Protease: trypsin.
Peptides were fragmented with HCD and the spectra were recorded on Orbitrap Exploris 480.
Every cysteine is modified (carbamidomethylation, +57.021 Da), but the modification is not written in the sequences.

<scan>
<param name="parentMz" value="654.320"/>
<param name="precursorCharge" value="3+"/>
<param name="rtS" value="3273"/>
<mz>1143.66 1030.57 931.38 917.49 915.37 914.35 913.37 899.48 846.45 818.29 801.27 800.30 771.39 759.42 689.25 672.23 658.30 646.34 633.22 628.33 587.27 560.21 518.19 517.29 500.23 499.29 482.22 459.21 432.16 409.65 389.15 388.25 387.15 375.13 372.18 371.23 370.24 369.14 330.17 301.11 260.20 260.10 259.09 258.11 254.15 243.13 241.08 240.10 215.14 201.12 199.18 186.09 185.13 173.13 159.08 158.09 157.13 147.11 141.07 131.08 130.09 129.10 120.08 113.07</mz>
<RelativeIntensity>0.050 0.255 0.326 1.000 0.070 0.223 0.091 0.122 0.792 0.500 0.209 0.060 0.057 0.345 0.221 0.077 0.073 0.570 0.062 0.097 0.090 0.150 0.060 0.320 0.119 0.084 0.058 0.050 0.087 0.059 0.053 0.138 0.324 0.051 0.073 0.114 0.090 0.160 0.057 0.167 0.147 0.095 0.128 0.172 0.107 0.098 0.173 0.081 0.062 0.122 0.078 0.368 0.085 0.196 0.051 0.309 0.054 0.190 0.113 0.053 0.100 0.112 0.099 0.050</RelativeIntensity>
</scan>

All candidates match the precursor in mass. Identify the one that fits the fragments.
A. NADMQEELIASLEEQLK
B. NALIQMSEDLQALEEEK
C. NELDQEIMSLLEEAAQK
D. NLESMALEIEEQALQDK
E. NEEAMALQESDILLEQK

NADMQEELIASLEEQLK (A). b and y ions matched to peaks: 17 for A, 2 for B, 1 for C, 1 for D and 2 for E.

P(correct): 99%
Peak assignments: y1-H2O at 129.10 | y1-NH3 at 130.09 | internal AS-CO at 131.08 | internal AS-H2O at 141.07 | y1 at 147.11 | internal IA-CO at 157.13 | a2 at 158.09 | internal AS at 159.08 | internal SL-CO at 173.13 | internal IA at 185.13 | b2 at 186.09 | internal SL at 201.12 | internal EL-CO at 215.14 | internal QE-H2O at 240.10 | internal EE-H2O at 241.08 | internal EL at 243.13 | internal QE at 258.11 | internal EE at 259.09 | internal MQ at 260.10 | y2 at 260.20 | b3 at 301.11 | internal SLE at 330.17 | internal QEE-H2O at 369.14 | y3-H2O at 370.24 | y3-NH3 at 371.23 | internal EEL at 372.18 | internal QEE at 387.15 | y3 at 388.25 | internal MQE at 389.15 | b4 at 432.16 | internal SLEE at 459.21 | y4-H2O at 499.29 | y4 at 517.29 | b5 at 560.21 | y5-H2O at 628.33 | y5 at 646.34 | b6-NH3 at 672.23 | b6 at 689.25 | y6 at 759.42 | b7-NH3 at 801.27 | b7 at 818.29 | y7 at 846.45 | y8-H2O at 899.48 | b8-H2O at 913.37 | b8-NH3 at 914.35 | y8 at 917.49 | b8 at 931.38 | y9 at 1030.57 | y10 at 1143.66